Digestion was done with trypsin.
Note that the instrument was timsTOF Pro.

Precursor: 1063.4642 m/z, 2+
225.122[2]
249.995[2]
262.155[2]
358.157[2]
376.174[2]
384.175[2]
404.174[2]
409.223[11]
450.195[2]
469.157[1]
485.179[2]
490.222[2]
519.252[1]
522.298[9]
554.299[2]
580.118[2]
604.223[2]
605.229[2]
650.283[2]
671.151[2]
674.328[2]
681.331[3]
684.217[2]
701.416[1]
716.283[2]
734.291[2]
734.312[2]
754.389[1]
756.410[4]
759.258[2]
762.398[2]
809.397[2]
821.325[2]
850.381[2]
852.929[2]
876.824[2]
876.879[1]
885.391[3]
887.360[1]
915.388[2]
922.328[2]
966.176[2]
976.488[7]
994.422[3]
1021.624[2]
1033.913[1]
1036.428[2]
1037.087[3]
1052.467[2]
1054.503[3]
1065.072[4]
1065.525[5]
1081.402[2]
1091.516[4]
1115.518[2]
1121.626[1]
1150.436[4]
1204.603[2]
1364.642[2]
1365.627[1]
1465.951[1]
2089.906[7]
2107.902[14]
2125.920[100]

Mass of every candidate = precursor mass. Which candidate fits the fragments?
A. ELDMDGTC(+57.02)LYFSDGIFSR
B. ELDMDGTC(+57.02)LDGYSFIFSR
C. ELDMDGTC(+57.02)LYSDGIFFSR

It is B, ELDMDGTC(+57.02)LDGYSFIFSR. A count of matched b and y ions gives 9 for A, 12 for B and 8 for C.

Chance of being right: 0.99
Labelled peaks:
ion	m/z
parent	2125.920
y3	409.223
y4	522.298
y8	976.488
b10	1150.436
y6	756.410
y9	1091.516
b3	358.157
y2	262.155
y10	1204.603
b5	604.223
b2-H2O	225.122
b8	922.328
y11	1364.642